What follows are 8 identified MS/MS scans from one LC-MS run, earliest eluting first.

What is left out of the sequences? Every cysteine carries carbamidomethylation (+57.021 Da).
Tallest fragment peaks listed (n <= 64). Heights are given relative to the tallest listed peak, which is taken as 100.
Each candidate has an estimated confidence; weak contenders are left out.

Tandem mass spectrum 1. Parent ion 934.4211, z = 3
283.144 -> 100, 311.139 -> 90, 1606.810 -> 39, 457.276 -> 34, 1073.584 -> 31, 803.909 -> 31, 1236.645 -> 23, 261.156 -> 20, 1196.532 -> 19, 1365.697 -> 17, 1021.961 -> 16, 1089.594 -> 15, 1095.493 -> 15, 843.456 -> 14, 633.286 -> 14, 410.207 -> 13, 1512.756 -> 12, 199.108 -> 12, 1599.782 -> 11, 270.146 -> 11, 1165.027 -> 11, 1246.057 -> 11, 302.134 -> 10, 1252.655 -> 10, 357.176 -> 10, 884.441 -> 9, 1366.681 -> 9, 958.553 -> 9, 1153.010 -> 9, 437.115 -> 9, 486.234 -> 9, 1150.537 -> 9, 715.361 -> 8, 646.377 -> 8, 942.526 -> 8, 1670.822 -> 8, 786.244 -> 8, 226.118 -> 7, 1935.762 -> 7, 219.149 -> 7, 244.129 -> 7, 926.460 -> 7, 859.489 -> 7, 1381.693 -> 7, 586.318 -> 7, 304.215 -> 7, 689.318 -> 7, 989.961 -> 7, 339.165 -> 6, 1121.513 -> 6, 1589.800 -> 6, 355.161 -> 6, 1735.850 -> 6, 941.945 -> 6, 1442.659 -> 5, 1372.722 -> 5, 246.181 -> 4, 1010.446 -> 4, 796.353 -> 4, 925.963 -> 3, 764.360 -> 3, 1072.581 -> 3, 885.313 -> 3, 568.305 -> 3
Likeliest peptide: YFVSDFCM(ox)EPQEYFVKEEPVNK
Match confidence: 0.99
Monoisotopic mass: 2800.2401 Da
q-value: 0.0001
Source protein: Photosystem II extrinsic protein O (psbO, P10549)
Residues the ladder does not order: Y1-F2, P10-Q11, P19-V20, N21-K22
Fragment matches:
m/z 261.156: y2 +NK
m/z 457.276: y4 +PV
m/z 586.318: y5 +E
m/z 715.361: y6 +E
m/z 843.456: y7 +K
m/z 942.526: y8 +V
m/z 1089.594: y9 +F
m/z 1252.655: y10 +Y
m/z 1381.693: y11 +E
m/z 1606.810: y13 +PQ
m/z 803.909: y13(2+)
m/z 1735.850: y14 +E
m/z 941.945: y15(2+) +M(ox)
m/z 1021.961: y16(2+) +C
m/z 1095.493: y17(2+) +F
m/z 1153.010: y18(2+) +D
m/z 1196.532: y19(2+) +S
m/z 1246.057: y20(2+) +V
m/z 311.139: b2 +YF
m/z 410.207: b3 +V
m/z 244.129: y2-NH3
m/z 568.305: y5-H2O
m/z 989.961: y16-CH4SO(2+)
m/z 283.144: a2
m/z 226.118: PQ internal
m/z 302.134: VSD internal
m/z 355.161: EPQ internal
m/z 437.115: CM(ox)E internal
m/z 764.360: PQEYFV internal

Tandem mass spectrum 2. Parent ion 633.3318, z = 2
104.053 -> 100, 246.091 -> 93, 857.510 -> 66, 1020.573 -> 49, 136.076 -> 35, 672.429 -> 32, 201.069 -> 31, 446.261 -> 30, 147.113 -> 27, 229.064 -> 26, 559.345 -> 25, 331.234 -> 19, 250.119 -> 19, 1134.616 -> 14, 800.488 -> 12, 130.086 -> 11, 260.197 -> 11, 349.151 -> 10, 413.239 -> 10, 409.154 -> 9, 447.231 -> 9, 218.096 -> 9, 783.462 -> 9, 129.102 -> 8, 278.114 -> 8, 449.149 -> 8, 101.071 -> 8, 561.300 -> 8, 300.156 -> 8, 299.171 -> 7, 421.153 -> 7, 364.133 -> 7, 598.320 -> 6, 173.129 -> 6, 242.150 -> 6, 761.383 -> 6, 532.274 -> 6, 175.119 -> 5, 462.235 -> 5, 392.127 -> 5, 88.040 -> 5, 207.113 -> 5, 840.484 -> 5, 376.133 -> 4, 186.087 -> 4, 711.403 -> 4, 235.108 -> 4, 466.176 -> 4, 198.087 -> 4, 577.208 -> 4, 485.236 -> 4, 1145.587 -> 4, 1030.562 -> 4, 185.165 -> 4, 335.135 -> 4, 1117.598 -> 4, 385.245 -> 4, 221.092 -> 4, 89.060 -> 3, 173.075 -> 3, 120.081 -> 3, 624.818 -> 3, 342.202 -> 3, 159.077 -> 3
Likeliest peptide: MNYGQLIDAIK
Match confidence: 0.99
Monoisotopic mass: 1264.6486 Da
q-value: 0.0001
Source protein: ATP-dependent zinc metalloprotease FtsH 1 (ftsH1, P73179)
Residues the ladder does not order: none
Fragment matches:
m/z 147.113: y1 +K
m/z 260.197: y2 +I
m/z 331.234: y3 +A
m/z 446.261: y4 +D
m/z 559.345: y5 +I
m/z 672.429: y6 +L
m/z 800.488: y7 +Q
m/z 857.510: y8 +G
m/z 1020.573: y9 +Y
m/z 1134.616: y10 +N
m/z 246.091: b2 +MN
m/z 409.154: b3 +Y
m/z 466.176: b4 +G
m/z 129.102: y1-H2O
m/z 130.086: y1-NH3
m/z 783.462: y7-NH3
m/z 840.484: y8-NH3
m/z 1117.598: y10-NH3
m/z 229.064: b2-NH3
m/z 392.127: b3-NH3
m/z 449.149: b4-NH3
m/z 577.208: b5-NH3
m/z 218.096: a2
m/z 624.818: prec-NH3(2+)
m/z 186.087: GQ internal
m/z 221.092: YG internal
m/z 242.150: QL internal
m/z 250.119: NY-CO internal
m/z 278.114: NY internal
m/z 299.171: GQL internal
m/z 300.156: IDA internal
m/z 335.135: NYG internal
m/z 342.202: LID internal
m/z 349.151: YGQ internal
m/z 413.239: LIDA internal
m/z 462.235: YGQL internal
m/z 88.040: imm. D
m/z 101.071: imm. Q
m/z 104.053: imm. M
m/z 136.076: imm. Y

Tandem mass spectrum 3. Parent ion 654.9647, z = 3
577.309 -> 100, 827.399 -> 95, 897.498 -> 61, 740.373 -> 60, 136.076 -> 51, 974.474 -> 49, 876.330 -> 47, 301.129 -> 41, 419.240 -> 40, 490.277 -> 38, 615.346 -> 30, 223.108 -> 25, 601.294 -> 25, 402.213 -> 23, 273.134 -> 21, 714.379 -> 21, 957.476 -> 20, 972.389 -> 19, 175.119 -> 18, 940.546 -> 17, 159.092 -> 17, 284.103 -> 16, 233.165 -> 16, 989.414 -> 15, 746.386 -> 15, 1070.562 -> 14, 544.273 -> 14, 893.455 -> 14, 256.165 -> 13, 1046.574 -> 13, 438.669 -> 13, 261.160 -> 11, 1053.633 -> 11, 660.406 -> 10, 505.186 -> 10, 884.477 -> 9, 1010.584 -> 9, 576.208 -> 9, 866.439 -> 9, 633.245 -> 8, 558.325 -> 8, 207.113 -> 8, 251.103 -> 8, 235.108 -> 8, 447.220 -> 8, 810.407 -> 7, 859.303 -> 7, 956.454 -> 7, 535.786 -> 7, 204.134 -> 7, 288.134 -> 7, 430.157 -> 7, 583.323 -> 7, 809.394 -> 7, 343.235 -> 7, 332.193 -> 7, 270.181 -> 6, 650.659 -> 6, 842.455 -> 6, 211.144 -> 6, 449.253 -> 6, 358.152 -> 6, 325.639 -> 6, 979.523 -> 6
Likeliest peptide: NWGM(ox)QQDLFSYSAPFR
Match confidence: 0.99
Monoisotopic mass: 1961.8730 Da
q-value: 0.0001
Source protein: Phycobiliprotein ApcE (apcE, Q55544)
Residues the ladder does not order: N1-W2, Q6-D7, P14-F15
Fragment matches:
m/z 175.119: y1 +R
m/z 419.240: y3 +PF
m/z 490.277: y4 +A
m/z 577.309: y5 +S
m/z 740.373: y6 +Y
m/z 827.399: y7 +S
m/z 974.474: y8 +F
m/z 301.129: b2 +NW
m/z 358.152: b3 +G
m/z 505.186: b4 +M(ox)
m/z 633.245: b5 +Q
m/z 876.330: b7 +QD
m/z 989.414: b8 +L
m/z 402.213: y3-NH3
m/z 809.394: y7-H2O
m/z 956.454: y8-H2O
m/z 284.103: b2-NH3
m/z 859.303: b7-NH3
m/z 972.389: b8-NH3
m/z 273.134: a2
m/z 207.113: FS-CO internal
m/z 223.108: SY-CO internal
m/z 233.165: LF-CO internal
m/z 235.108: FS internal
m/z 251.103: SY internal
m/z 261.160: LF internal
m/z 136.076: imm. Y
m/z 159.092: imm. W

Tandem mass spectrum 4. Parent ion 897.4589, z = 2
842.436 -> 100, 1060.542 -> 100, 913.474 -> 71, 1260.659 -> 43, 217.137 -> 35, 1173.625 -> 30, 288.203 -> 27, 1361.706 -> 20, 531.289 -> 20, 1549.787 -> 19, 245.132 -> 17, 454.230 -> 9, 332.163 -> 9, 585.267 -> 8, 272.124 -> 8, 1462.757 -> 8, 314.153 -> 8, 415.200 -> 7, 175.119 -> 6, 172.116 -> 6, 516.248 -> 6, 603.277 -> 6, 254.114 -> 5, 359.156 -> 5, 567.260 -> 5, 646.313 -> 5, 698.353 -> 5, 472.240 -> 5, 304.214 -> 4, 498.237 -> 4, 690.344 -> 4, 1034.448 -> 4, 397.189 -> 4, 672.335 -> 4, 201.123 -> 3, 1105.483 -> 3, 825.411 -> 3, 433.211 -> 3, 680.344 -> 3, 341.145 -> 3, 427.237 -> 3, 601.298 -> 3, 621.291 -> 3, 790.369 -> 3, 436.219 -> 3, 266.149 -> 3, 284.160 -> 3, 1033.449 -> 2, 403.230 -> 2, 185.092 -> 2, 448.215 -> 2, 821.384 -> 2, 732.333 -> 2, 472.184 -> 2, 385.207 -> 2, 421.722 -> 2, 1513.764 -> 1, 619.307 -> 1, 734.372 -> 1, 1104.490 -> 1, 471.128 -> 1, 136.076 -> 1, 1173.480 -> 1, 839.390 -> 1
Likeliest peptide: MISTTSLFAPVDQDLR
Match confidence: 0.99
Monoisotopic mass: 1792.9029 Da
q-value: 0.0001
Source protein: Prenyl transferase (preA, P72580)
Residues the ladder does not order: M1-I2, P10-V11
Fragment matches:
m/z 175.119: y1 +R
m/z 288.203: y2 +L
m/z 403.230: y3 +D
m/z 531.289: y4 +Q
m/z 646.313: y5 +D
m/z 842.436: y7 +PV
m/z 913.474: y8 +A
m/z 1060.542: y9 +F
m/z 1173.625: y10 +L
m/z 1260.659: y11 +S
m/z 1361.706: y12 +T
m/z 1462.757: y13 +T
m/z 1549.787: y14 +S
m/z 245.132: b2 +MI
m/z 332.163: b3 +S
m/z 433.211: b4 +T
m/z 621.291: b6 +TS
m/z 734.372: b7 +L
m/z 825.411: y7-NH3
m/z 314.153: b3-H2O
m/z 415.200: b4-H2O
m/z 516.248: b5-H2O
m/z 603.277: b6-H2O
m/z 217.137: a2
m/z 201.123: IS internal

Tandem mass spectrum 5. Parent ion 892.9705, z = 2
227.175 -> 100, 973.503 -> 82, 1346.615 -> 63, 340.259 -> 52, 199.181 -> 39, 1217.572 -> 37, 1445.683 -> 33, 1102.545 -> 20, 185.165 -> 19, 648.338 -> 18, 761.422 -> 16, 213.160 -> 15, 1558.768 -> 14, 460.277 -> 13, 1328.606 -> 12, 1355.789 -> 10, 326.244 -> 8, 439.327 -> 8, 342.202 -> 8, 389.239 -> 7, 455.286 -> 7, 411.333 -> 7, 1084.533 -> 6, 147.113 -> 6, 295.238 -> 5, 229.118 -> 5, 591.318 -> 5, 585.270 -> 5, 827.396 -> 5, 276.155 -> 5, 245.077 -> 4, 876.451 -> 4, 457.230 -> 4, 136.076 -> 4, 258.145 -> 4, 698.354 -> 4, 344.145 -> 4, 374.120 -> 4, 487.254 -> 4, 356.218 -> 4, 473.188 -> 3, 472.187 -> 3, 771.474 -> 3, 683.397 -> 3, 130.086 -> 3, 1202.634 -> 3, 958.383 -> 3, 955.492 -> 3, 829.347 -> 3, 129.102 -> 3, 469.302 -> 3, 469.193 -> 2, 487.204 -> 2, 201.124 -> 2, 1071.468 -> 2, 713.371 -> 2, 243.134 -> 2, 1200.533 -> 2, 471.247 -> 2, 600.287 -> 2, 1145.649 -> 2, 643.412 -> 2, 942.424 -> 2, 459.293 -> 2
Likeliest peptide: LLLVEDEPDLGMALEK
Match confidence: 0.99
Monoisotopic mass: 1783.9278 Da
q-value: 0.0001
Source protein: OmpR subfamily (sll0789, Q55942)
Residues the ladder does not order: none
Fragment matches:
m/z 147.113: y1 +K
m/z 276.155: y2 +E
m/z 389.239: y3 +L
m/z 460.277: y4 +A
m/z 591.318: y5 +M
m/z 648.338: y6 +G
m/z 761.422: y7 +L
m/z 876.451: y8 +D
m/z 973.503: y9 +P
m/z 487.254: y9(2+)
m/z 1102.545: y10 +E
m/z 1217.572: y11 +D
m/z 1346.615: y12 +E
m/z 1445.683: y13 +V
m/z 1558.768: y14 +L
m/z 227.175: b2 +LL
m/z 340.259: b3 +L
m/z 439.327: b4 +V
m/z 683.397: b6 +ED
m/z 129.102: y1-H2O
m/z 130.086: y1-NH3
m/z 258.145: y2-H2O
m/z 955.492: y9-H2O
m/z 1084.533: y10-H2O
m/z 600.287: y11-H2O(2+)
m/z 1328.606: y12-H2O
m/z 199.181: a2
m/z 411.333: a4
m/z 185.165: LV-CO internal
m/z 201.124: VE-CO internal
m/z 213.160: LV internal
m/z 229.118: VE internal
m/z 243.134: LE internal
m/z 245.077: ED internal
m/z 326.244: LLV internal
m/z 342.202: LVE internal
m/z 344.145: VED internal
m/z 374.120: EDE internal
m/z 455.286: LLVE internal
m/z 457.230: LVED internal
m/z 473.188: VEDE internal
m/z 585.270: PDLGMA internal

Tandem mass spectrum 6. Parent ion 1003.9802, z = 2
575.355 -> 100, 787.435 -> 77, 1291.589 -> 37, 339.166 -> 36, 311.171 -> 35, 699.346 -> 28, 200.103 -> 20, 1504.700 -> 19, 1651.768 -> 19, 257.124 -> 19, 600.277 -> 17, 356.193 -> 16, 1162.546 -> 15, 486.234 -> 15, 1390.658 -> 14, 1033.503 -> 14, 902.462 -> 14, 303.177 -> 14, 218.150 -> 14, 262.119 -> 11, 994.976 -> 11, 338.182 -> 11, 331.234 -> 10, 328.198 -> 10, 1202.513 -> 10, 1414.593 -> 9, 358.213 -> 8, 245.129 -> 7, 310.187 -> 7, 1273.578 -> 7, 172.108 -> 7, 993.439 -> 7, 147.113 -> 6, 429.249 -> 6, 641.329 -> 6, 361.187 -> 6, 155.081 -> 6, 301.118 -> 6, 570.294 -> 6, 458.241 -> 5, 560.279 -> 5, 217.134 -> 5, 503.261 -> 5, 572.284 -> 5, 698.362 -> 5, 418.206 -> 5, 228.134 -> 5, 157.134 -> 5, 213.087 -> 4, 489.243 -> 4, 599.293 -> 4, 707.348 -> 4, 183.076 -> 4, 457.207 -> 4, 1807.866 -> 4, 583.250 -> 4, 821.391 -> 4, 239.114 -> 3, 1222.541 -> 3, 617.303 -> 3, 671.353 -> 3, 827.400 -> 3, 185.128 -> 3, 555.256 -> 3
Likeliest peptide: QAGVFNVEEMDPDPFLAK
Match confidence: 0.99
Monoisotopic mass: 2005.9455 Da
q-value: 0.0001
Source protein: Carboxyaminopropylagmatine dehydrogenase (slr0049, Q55131)
Residues the ladder does not order: Q1-A2, P12-D13, P14-F15
Fragment matches:
m/z 147.113: y1 +K
m/z 218.150: y2 +A
m/z 331.234: y3 +L
m/z 575.355: y5 +PF
m/z 787.435: y7 +PD
m/z 902.462: y8 +D
m/z 1033.503: y9 +M
m/z 1162.546: y10 +E
m/z 1291.589: y11 +E
m/z 1390.658: y12 +V
m/z 1504.700: y13 +N
m/z 1651.768: y14 +F
m/z 1807.866: y16 +GV
m/z 200.103: b2 +QA
m/z 257.124: b3 +G
m/z 356.193: b4 +V
m/z 503.261: b5 +F
m/z 617.303: b6 +N
m/z 1273.578: y11-H2O
m/z 183.076: b2-NH3
m/z 239.114: b3-H2O
m/z 338.182: b4-H2O
m/z 339.166: b4-NH3
m/z 486.234: b5-NH3
m/z 599.293: b6-H2O
m/z 600.277: b6-NH3
m/z 698.362: b7-H2O
m/z 699.346: b7-NH3
m/z 827.400: b8-H2O
m/z 1202.513: b11-H2O
m/z 1414.593: b13-H2O
m/z 172.108: a2
m/z 328.198: a4
m/z 994.976: prec-H2O(2+)
m/z 157.134: LA-CO internal
m/z 185.128: LA internal
m/z 213.087: DP internal
m/z 217.134: PF-CO internal
m/z 228.134: AGV internal
m/z 245.129: PF internal
m/z 262.119: FN internal
m/z 358.213: PFL internal
m/z 361.187: VFN internal
m/z 418.206: GVFN internal
m/z 429.249: PFLA internal
m/z 457.207: PDPF internal
m/z 570.294: PDPFL internal
m/z 641.329: PDPFLA internal

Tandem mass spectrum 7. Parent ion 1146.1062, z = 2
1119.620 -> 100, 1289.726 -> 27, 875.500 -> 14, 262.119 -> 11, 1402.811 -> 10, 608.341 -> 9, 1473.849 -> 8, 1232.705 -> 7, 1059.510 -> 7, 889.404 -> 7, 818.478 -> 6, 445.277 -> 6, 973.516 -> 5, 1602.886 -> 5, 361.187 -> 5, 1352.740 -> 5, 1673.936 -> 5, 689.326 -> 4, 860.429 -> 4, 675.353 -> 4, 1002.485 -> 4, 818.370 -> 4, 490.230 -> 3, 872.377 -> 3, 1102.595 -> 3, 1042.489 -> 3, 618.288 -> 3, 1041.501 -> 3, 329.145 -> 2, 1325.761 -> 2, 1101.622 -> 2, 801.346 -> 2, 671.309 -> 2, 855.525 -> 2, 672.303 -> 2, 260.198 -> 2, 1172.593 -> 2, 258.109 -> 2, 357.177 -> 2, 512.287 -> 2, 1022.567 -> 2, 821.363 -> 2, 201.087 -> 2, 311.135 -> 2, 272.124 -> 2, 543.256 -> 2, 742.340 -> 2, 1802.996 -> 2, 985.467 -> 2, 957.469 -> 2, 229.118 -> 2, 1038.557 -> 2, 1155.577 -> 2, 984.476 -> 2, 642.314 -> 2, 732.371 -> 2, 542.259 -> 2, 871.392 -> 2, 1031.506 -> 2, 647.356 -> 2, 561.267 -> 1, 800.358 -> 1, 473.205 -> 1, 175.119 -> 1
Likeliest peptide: FNVEQAEALGIPFGPIYGQLK
Match confidence: 0.99
Monoisotopic mass: 2290.1998 Da
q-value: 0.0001
Source protein: Ribonuclease Z (rnz, Q55132)
Residues the ladder does not order: F1-N2, P15-I16, G18-Q19, L20-K21
Fragment matches:
m/z 260.198: y2 +LK
m/z 445.277: y4 +GQ
m/z 608.341: y5 +Y
m/z 818.478: y7 +PI
m/z 875.500: y8 +G
m/z 1022.567: y9 +F
m/z 1119.620: y10 +P
m/z 1232.705: y11 +I
m/z 1289.726: y12 +G
m/z 1402.811: y13 +L
m/z 1473.849: y14 +A
m/z 1602.886: y15 +E
m/z 1673.936: y16 +A
m/z 262.119: b2 +FN
m/z 361.187: b3 +V
m/z 490.230: b4 +E
m/z 618.288: b5 +Q
m/z 689.326: b6 +A
m/z 818.370: b7 +E
m/z 889.404: b8 +A
m/z 1002.485: b9 +L
m/z 1059.510: b10 +G
m/z 1172.593: b11 +I
m/z 1102.595: y10-NH3
m/z 473.205: b4-NH3
m/z 671.309: b6-H2O
m/z 672.303: b6-NH3
m/z 800.358: b7-H2O
m/z 801.346: b7-NH3
m/z 871.392: b8-H2O
m/z 872.377: b8-NH3
m/z 984.476: b9-H2O
m/z 985.467: b9-NH3
m/z 1041.501: b10-H2O
m/z 1042.489: b10-NH3
m/z 1155.577: b11-NH3
m/z 201.087: AE internal
m/z 229.118: VE internal
m/z 258.109: EQ internal
m/z 272.124: AEA internal
m/z 311.135: EQA-H2O internal
m/z 329.145: EQA internal
m/z 357.177: VEQ internal
m/z 512.287: PFGPI internal
m/z 675.353: PFGPIY internal

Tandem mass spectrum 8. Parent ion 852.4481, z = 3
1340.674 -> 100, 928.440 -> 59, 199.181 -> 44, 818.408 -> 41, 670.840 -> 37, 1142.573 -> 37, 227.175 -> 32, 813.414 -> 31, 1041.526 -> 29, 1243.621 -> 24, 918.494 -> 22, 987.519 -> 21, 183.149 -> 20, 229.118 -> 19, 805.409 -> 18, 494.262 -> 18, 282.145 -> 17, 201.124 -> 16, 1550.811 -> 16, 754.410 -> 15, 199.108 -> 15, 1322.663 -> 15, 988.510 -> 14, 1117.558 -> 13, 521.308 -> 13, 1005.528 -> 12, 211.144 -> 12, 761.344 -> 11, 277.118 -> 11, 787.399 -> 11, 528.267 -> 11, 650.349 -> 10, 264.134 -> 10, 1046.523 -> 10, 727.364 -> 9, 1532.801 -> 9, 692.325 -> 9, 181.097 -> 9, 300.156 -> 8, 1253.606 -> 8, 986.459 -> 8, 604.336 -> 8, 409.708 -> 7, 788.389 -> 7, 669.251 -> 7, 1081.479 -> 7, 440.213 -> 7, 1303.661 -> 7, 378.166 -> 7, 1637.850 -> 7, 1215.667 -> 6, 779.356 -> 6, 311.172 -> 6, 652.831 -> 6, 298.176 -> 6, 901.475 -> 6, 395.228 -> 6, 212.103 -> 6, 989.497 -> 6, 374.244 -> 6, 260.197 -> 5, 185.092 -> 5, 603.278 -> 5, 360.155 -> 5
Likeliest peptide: LIFETSNISPLPTTIDYENFIK
Match confidence: 0.99
Monoisotopic mass: 2554.3207 Da
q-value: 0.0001
Source protein: Slr1658 protein (slr1658, P74659)
Residues the ladder does not order: E4-T5, S6-N7, P10-L11, N19-F20, I21-K22
Fragment matches:
m/z 260.197: y2 +IK
m/z 521.308: y4 +NF
m/z 650.349: y5 +E
m/z 813.414: y6 +Y
m/z 928.440: y7 +D
m/z 1041.526: y8 +I
m/z 1142.573: y9 +T
m/z 1243.621: y10 +T
m/z 1340.674: y11 +P
m/z 670.840: y11(2+)
m/z 1550.811: y13 +PL
m/z 1637.850: y14 +S
m/z 227.175: b2 +LI
m/z 374.244: b3 +F
m/z 604.336: b5 +ET
m/z 805.409: b7 +SN
m/z 918.494: b8 +I
m/z 1005.528: b9 +S
m/z 1215.667: b11 +PL
m/z 1322.663: y11-H2O
m/z 1532.801: y13-H2O
m/z 787.399: b7-H2O
m/z 788.389: b7-NH3
m/z 901.475: b8-NH3
m/z 987.519: b9-H2O
m/z 199.181: a2
m/z 181.097: PT-H2O internal
m/z 183.149: PL-CO internal
m/z 185.092: SP internal
m/z 199.108: PT internal
m/z 201.124: IS internal
m/z 211.144: PL internal
m/z 229.118: ID internal
m/z 277.118: FE internal
m/z 282.145: PTT-H2O internal
m/z 298.176: ISP internal
m/z 300.156: PTT internal
m/z 360.155: FET-H2O internal
m/z 378.166: FET internal
m/z 395.228: SPLP internal
m/z 528.267: PTTID internal

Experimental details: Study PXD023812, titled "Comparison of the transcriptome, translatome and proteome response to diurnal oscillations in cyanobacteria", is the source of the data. Source organism: Synechocystis sp. PCC 6803 substr. GT-I. Conditions of this sample: strain: PCC 6803 substrain GT-I; material: cells; medium: BG-11; setting: turbidostat photobioreactor, artificial day-night light regime, 7% CO2. Proteins were subjected to digestion with trypsin. MS instrument: Q Exactive HF | fragmentation: HCD.